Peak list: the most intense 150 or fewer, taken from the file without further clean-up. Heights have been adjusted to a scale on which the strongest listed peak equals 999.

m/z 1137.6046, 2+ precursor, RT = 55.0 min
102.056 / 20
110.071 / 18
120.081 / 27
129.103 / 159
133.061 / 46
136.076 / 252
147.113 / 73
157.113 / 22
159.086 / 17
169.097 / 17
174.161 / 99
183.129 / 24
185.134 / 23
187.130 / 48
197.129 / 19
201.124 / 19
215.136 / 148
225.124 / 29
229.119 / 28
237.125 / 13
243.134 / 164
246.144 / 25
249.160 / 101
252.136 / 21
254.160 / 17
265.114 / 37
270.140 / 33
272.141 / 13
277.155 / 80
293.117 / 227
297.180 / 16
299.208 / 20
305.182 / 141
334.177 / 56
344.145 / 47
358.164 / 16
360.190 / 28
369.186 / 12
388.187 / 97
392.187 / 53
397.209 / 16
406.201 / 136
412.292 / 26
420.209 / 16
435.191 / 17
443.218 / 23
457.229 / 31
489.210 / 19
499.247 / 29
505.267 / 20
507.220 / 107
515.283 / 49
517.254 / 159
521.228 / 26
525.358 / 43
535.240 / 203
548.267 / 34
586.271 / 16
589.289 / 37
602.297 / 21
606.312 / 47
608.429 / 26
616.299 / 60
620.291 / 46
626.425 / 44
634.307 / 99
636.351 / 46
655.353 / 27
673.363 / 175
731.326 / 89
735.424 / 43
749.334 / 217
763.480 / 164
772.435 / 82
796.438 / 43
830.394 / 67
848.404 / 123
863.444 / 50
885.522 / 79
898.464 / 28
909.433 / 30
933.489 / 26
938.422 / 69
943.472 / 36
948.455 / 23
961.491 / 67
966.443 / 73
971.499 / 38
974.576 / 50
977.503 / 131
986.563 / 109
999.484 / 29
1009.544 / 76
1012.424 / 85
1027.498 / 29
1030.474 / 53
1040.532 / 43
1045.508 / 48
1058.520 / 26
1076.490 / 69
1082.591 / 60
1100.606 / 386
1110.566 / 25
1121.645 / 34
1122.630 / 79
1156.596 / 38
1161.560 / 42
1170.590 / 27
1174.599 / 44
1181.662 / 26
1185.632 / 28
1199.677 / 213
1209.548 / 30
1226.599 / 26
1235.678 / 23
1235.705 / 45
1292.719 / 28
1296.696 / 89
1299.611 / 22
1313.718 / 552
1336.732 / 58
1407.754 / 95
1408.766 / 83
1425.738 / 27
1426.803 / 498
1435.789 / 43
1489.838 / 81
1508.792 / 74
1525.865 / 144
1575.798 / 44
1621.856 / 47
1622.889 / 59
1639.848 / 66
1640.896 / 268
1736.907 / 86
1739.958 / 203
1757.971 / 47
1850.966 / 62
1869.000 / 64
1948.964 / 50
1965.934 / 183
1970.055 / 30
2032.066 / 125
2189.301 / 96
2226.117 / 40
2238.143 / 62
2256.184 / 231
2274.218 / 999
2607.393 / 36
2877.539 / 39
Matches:
- ELYEVDVLNVNTLVRPN[Deamidated]GTK (confidence 98%)
Elemental formula: C100H164N26O34
Precursor mass error: +1.9 ppm
Intensity explained: 51%
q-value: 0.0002
Measured neutral mass: 2273.195 Da
Order taken from the database: E1-L2, G18-T19
Annotation:
102.056 a1
129.103 y1-H2O
136.076 immonium Y
147.113 y1
201.124 int. EV-CO
215.136 a2
225.124 b2-H2O
229.119 int. EV
243.134 b2
249.160 int. LY-CO
254.160 int. RP
277.155 int. LY
305.182 y3
344.145 int. EVD
369.186 int. RPN[Deamidated]
388.187 b3-H2O
406.201 b3
420.209 y4
499.247 y5-H2O
505.267 int. LYEV
517.254 y5
535.240 b4
606.312 a5
616.299 b5-H2O
634.307 b5
655.353 y6-H2O
673.363 y6
731.326 b6-H2O
749.334 b6
772.435 y7
830.394 b7-H2O
848.404 b7
885.522 y8
933.489 a8
943.472 b8-H2O
961.491 b8
986.563 y9
1058.520 b9-NH3
1082.591 y10-H2O
1100.606 y10
1156.596 b10-H2O
1174.599 b10
1181.662 y11-H2O
1199.677 y11
1296.696 y12-NH3
1313.718 y12
1426.803 y13
1525.865 y14
1622.889 y15-H2O
1640.896 y15
1739.958 y16
1869.000 y17
2032.066 y18

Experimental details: The proteins underwent trypsin digestion.